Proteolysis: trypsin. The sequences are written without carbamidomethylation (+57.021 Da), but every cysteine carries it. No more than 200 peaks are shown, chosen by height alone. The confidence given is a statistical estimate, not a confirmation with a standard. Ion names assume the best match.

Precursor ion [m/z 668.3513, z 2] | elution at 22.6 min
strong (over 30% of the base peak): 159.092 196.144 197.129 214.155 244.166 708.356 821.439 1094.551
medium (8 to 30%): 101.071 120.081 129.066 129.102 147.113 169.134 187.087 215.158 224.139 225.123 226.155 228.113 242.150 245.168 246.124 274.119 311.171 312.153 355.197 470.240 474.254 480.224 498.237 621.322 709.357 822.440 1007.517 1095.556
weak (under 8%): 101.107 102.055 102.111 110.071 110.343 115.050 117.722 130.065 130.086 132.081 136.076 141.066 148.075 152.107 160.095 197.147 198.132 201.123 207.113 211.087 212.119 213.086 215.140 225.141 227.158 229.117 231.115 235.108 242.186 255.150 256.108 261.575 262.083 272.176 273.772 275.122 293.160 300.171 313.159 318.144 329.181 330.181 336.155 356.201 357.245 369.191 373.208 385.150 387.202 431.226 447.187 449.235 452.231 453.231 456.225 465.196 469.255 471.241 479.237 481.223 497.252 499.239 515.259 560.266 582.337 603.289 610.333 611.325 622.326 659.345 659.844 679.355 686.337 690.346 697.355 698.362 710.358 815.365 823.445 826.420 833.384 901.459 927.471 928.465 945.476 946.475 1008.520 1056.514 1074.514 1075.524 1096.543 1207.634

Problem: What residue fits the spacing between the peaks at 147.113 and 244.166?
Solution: The interval measures 97.053 and matches proline (P), residue mass 97.053.

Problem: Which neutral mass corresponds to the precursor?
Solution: The value is 1334.688 Da, the product of (m/z − 1.00728) and 2.

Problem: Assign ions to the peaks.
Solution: a1 = 101.071; imm K = 101.107; imm E = 102.055; imm F = 120.081; y1-18 = 129.102; y1-17 = 130.086; y1 = 147.113; imm W = 159.092; imm W iso1 = 160.095; int. IS = 201.123; int. SF-28 = 207.113; a2 = 214.155; a2 iso1 = 215.158; b2-18 = 224.139; b2-17 = 225.123; b2-18 iso1 = 225.141; y2-18 = 226.155; y2-18 iso1 = 227.158; int. SF = 235.108; b2 = 242.150; y2 = 244.166; y2 iso1 = 245.168; int. SW-28 = 246.124; int. SW-18 = 256.108; int. WI-28 = 272.176; int. SW = 274.119; int. SW iso1 = 275.122; int. WI = 300.171; b3-17 = 312.153; b3-17 iso1 = 313.159; int. SFT-18 = 318.144; b3 = 329.181; b3 iso1 = 330.181; int. SFT = 336.155; y3-18 = 355.197; y3-18 iso1 = 356.201; int. ISW-18 = 369.191; y3 = 373.208; int. ISW = 387.202; int. ISFT = 449.235; int. SFTE = 465.196; y4 = 474.254; b4-18 = 497.252; b4-17 = 498.237; b4-17 iso1 = 499.239; b4 = 515.259; b5-18 = 610.333; b5-17 = 611.325; y5 = 621.322; y5 iso1 = 622.326; precursor-18^2 = 659.345; precursor-18^2 iso1 = 659.844; y6-18 = 690.346; y6 = 708.356; y6 iso1 = 709.357; y6 iso2 = 710.358; y7 = 821.439; y7 iso1 = 822.440; y7 iso2 = 823.445; b8-18 = 945.476; b8-18 iso1 = 946.475; y8 = 1007.517; y8 iso1 = 1008.520; b9-18 = 1074.514; b9-18 iso1 = 1075.524; y9 = 1094.551; y9 iso1 = 1095.556; y9 iso2 = 1096.543; y10 = 1207.634

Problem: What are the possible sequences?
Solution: QISWISFTEPK
Estimated confidence: near certain

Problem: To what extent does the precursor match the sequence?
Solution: Calculation gives m/z 668.3508, hence an error of +0.7 ppm.

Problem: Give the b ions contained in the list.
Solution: b2, b3 and b4.

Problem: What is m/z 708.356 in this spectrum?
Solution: The identity of the m/z 708.356 peak is y6: the last 6 residues (SFTEPK), charge 1+.